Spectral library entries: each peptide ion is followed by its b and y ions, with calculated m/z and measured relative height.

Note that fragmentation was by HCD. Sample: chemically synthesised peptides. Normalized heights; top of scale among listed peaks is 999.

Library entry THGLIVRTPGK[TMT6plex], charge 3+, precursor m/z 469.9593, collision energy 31
239.114:220 [b2] 265.679:20 [y3++] 296.135:30 [b3]
376.276:10 [y1] 409.219:10 [b4] 433.297:10 [y2]
443.787:40 [y6++] 500.329:90 [y7++] 530.350:50 [y3]
556.871:100 [y8++] 585.382:999 [y9++] 631.398:30 [y4]
653.911:20 [y10++]

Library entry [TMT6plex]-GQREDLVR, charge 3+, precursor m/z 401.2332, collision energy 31
175.119:659 [y1] 274.187:130 [y2] 286.179:90 [b3++]
287.192:90 [b1] 350.701:40 [b4++] 387.271:360 [y3]
394.225:20 [y6++] 408.214:999 [b5++] 415.250:150 [b2]
458.254:20 [y7++] 464.756:340 [b6++] 502.298:210 [y4]
514.290:240 [b7++] 631.341:140 [y5] 815.421:20 [b5]
928.505:30 [b6]

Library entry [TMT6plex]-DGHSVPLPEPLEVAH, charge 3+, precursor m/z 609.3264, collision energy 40
156.077:770 [y1] 270.142:904 [b3++] 313.658:999 [b4++]
326.182:175 [y3] 333.184:122 [y6++] 345.197:297 [b1]
363.193:243 [b5++] 402.219:310 [b2] 411.719:67 [b6++]
446.232:67 [y8++] 455.225:122 [y4] 468.261:27 [b7++]
539.278:391 [b3] 568.309:67 [y5] 581.309:27 [b9++]
626.310:635 [b4] 665.362:540 [y6] 725.378:283 [b5]
794.404:27 [y7] 822.431:27 [b6] 891.457:149 [y8]
935.515:40 [b7] 1101.594:27 [y10]

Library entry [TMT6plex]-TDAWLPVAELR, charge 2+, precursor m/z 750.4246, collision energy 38
175.119:609 [y1] 288.203:999 [y2] 331.218:180 [b1]
417.246:30 [y3] 446.245:669 [b2] 488.283:40 [y4]
517.282:290 [b3] 587.351:10 [y5] 684.404:240 [y6]
703.361:380 [b4] 797.488:80 [y7] 816.445:440 [b5]
913.498:20 [b6] 983.567:70 [y8] 1012.567:40 [b7]
1054.604:220 [y9] 1083.604:30 [b8] 1169.631:70 [y10]
1212.646:50 [b9] 1325.730:20 [b10]

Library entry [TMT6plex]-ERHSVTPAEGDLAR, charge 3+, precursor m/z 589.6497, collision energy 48
175.119:999 [y1] 246.156:120 [y2] 258.161:70 [b2++]
326.690:60 [b3++] 359.240:769 [y3] 370.206:170 [b4++]
414.714:20 [y8++] 419.740:80 [b5++] 515.314:120 [b2]
518.790:40 [b7++] 531.289:210 [y5] 554.309:80 [b8++]
618.830:30 [b9++] 647.341:30 [b10++] 652.373:20 [b3]
660.331:110 [y6] 704.868:50 [y13++] 731.368:150 [y7]
739.405:40 [b4] 828.421:180 [y8] 838.473:20 [b5]
929.469:20 [y9] 1028.537:10 [y10] 1115.569:20 [y11]